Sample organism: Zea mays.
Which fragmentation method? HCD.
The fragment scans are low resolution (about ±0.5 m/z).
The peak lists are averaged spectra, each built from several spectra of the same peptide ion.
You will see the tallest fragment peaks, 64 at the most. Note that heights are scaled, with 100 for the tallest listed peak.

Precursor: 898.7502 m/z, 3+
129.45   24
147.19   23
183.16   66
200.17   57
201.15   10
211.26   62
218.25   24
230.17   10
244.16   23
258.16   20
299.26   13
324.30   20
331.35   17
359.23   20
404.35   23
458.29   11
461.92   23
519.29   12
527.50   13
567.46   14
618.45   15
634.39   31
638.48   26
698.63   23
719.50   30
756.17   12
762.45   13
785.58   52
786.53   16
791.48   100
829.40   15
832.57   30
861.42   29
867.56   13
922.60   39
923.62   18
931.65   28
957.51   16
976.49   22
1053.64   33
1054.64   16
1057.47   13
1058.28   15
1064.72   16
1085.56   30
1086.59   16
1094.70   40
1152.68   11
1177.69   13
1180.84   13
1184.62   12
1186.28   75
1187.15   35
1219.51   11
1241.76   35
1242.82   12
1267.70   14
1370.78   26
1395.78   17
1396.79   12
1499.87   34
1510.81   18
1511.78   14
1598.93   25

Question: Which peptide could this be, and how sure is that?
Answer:
1) IPLPC(+57.02)TC(+57.02)DQVDGADVMHFAYSVAK (firm, 99%)

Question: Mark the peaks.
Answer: 147.19 is y1 | 183.16 is a2 | 200.17 is y2-H2O | 211.26 is b2 | 218.25 is y2 | 299.26 is y3-H2O | 324.30 is b3 | 404.35 is y4 | 461.92 is y8(2+) | 527.50 is y9(2+) | 567.46 is y5 | 618.45 is y17(3+) | 634.39 is y11(2+) | 638.48 is y6 | 698.63 is y13(2+) | 756.17 is y14(2+) | 785.58 is y7 | 786.53 is y7 M+1 | 791.48 is y21(3+) | 922.60 is y8 | 923.62 is y8 M+1 | 957.51 is b8 | 1053.64 is y9 | 1054.64 is y9 M+1 | 1064.72 is b19(2+) | 1085.56 is b9 | 1086.59 is b9 M+1 | 1152.68 is y10 | 1180.84 is b21-H2O(2+) | 1184.62 is b10 | 1186.28 is y21(2+) | 1267.70 is y11 | 1395.78 is y13 | 1396.79 is y13 M+1 | 1510.81 is y14 | 1511.78 is y14 M+1

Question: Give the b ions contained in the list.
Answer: b2, b3, b8, b9, b10 and b19.

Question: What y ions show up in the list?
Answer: y1, y2, y4, y5, y6, y7, y8, y9, y10, y11, y13, y14, y17 and y21.